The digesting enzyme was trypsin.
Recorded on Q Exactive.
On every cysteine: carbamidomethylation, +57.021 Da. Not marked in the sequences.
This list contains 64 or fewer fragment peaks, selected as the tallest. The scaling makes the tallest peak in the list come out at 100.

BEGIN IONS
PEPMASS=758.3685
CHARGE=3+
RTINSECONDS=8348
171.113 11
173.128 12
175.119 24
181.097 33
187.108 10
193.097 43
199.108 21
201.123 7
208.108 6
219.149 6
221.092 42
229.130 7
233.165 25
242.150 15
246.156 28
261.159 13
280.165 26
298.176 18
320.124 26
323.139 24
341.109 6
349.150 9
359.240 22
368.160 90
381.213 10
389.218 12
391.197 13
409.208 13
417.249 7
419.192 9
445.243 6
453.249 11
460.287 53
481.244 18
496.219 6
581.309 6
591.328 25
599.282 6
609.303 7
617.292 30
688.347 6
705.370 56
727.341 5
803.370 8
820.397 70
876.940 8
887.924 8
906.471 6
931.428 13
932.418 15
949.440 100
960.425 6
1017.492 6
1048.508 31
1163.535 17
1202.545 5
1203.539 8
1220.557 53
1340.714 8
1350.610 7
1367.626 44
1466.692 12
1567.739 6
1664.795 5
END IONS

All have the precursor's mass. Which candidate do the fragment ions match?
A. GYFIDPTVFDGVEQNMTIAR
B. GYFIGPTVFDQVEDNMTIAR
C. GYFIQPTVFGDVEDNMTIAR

Option C. The b and y ions that match come to 10 for A, 12 for B and 20 for C.

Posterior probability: 99%
Peak identities: {"y1": 175.119, "y2": 246.156, "y3": 359.240, "y4": 460.287, "y5": 591.328, "y6": 705.370, "y7": 820.397, "y8": 949.440, "y9": 1048.508, "y10": 1163.535, "y11": 1220.557, "y12": 1367.626, "y13": 1466.692, "y14": 1567.739, "y15": 1664.795, "b2": 221.092, "b3": 368.160, "b4": 481.244, "b5": 609.303, "b8": 906.471, "y2-NH3": 229.130, "y7-NH3": 803.370, "y8-H2O": 931.428, "y8-NH3": 932.418, "y11-H2O": 1202.545, "y11-NH3": 1203.539, "y12-NH3": 1350.610, "y16-H2O++": 887.924, "b6-H2O": 688.347, "a2": 193.097, "a4": 453.249, "a5": 581.309, "internal PT-CO": 171.113, "internal TV-CO": 173.128, "internal PT-H2O": 181.097, "internal PT": 199.108, "internal TV": 201.123, "internal FI-CO": 233.165, "internal IQ": 242.150, "internal FI": 261.159, "internal PTV-H2O": 280.165, "internal PTV": 298.176, "internal FGD": 320.124, "internal FIQ": 389.218, "internal VFGD": 419.192, "internal PTVF": 445.243, "internal PTVFGD": 617.292}